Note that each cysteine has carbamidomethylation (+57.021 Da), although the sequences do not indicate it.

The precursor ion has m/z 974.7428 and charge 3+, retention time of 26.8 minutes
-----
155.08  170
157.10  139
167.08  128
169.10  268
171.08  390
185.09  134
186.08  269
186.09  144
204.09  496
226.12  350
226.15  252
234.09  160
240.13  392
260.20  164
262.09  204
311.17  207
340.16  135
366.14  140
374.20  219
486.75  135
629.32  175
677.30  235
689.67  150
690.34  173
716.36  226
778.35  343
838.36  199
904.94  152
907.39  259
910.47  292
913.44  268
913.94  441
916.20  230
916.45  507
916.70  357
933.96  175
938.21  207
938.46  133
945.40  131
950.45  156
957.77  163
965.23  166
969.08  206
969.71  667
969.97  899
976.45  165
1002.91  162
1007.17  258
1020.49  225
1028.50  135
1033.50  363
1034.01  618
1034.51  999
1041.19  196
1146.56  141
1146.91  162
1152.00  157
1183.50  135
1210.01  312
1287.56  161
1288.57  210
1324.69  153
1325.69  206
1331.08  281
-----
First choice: CTSGVDNAIDCHQGQCVLETSGPTCR
Confidence in the match: high, 90%
Alternatives: nothing close
Mods: only the fixed ones
Monoisotopic mass: 2921.2161 Da
Mass error: -3.2 ppm
Share of listed intensity explained: 15%
Backbone bonds with an ion: 9 of 25
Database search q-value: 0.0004
Precursor neutral mass: 2921.207 Da
Order not fixed by the main ion series: C1-T2, G4-D6, N7-I9, C11-V17, S21-R26
Annotation: a2 = 234.09 | b2 = 262.09 | y6 = 677.30 | y7 = 778.35 | y8 = 907.39 | y16++ = 945.40 | precursor-NH3+++ = 969.08 | y17++ = 1002.91 | y9 = 1020.49 | y20++ = 1152.00 | y23++ = 1287.56 | y24++ = 1331.08

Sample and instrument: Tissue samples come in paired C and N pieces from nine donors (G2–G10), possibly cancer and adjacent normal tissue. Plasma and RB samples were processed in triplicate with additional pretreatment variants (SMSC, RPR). The digest was prepared with trypsin. Precursors were fragmented using HCD.